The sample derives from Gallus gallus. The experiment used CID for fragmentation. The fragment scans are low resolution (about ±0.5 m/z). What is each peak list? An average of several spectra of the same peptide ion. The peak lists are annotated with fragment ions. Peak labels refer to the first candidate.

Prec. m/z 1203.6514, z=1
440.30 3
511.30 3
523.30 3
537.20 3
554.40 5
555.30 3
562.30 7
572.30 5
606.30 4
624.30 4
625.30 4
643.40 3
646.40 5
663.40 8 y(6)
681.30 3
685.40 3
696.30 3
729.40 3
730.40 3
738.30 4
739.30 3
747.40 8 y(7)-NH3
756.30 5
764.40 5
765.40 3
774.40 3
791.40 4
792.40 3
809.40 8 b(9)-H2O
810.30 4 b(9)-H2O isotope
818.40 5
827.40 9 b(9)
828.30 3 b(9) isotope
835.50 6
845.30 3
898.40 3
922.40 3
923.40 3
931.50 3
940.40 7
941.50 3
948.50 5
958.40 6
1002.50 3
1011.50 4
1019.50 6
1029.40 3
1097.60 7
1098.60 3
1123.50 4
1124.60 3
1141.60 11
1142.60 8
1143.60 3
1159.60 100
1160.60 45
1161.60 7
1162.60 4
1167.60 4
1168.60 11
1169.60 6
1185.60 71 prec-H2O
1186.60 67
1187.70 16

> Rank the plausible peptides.
IAALATTGQMAR (prob. 99%)

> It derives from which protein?
Vitellogenin-1 (VTG1, P87498), residues 1513 to 1524.